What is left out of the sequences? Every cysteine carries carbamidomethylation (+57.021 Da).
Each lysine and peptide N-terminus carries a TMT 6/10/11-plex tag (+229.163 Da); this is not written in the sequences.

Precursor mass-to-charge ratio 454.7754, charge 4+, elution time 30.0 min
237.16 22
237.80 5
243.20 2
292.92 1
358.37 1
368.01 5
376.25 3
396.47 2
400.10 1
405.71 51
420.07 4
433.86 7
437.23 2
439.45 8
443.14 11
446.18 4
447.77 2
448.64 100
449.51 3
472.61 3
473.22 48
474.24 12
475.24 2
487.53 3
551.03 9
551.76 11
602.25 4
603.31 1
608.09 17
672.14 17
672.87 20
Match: KEEQQLEPK (confidence 99%)
Modifications: only the fixed ones
Precursor mass error: +0.8 ppm
From protein: Stromal membrane-associated protein 1 (Smap1, Q91VZ6)
Location: 169-177
Taxon: Mus musculus
Observed mass: 1815.072 Da
Interpreted peaks:
237.16 22 y2++
237.80 5 ?
243.20 2 ?
292.92 1 ?
358.37 1 ?
368.01 5 ?
376.25 3 y1
396.47 2 ?
400.10 1 ?
405.71 51 ?
420.07 4 ?
433.86 7 ?
437.23 2 ?
439.45 8 ?
443.14 11 ?
446.18 4 ?
447.77 2 ?
448.64 100 ?
449.51 3 ?
472.61 3 ?
473.22 48 y2
474.24 12 y2 isotope
475.24 2 ?
487.53 3 b4++
551.03 9 ?
551.76 11 b5++
602.25 4 y3
603.31 1 y3 isotope
608.09 17 b6++
672.14 17 ?
672.87 20 b7++

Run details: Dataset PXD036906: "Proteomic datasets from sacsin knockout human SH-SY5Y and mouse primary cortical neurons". The sample comes from Mus musculus. Lysates acetone precipitated, reduced, alkylated, trypsin digested, TMT labelled and mixed, high pH reversed-phase fractionated into 24 concatenated fractions; nanoLC C18 on Orbitrap Fusion Lumos in SPS-MS3 mode. The digest was prepared with trypsin. MS/MS fragmentation: CID. MS2 resolution: low (0.5 m/z tolerance).